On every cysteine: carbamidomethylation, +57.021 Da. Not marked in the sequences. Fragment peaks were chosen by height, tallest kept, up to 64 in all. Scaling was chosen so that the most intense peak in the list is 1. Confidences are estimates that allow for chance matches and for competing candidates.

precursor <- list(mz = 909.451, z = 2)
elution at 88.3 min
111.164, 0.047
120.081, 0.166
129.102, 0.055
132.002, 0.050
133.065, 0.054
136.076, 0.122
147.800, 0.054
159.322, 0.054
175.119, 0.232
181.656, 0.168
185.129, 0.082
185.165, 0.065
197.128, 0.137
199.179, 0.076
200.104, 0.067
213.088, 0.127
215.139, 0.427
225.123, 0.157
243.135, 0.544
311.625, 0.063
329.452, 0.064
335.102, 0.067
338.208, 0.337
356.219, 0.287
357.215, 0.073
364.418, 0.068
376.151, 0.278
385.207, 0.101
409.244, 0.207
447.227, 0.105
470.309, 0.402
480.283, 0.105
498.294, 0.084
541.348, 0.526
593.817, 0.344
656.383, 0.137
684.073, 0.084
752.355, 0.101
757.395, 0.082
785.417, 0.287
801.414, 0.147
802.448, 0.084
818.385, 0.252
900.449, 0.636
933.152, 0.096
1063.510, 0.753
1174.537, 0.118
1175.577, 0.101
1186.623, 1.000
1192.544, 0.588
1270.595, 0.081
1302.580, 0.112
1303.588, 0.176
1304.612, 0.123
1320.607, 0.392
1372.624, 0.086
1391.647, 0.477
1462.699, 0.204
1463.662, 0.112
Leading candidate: unidentified

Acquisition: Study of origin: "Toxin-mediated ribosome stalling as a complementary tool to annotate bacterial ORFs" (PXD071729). Organism: Mycobacterium tuberculosis H37Rv. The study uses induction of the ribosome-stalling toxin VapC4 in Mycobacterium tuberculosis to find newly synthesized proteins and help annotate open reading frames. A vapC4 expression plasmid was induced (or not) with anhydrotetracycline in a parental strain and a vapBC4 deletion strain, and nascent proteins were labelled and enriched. Proteolysis: trypsin. Recorded on Orbitrap Eclipse.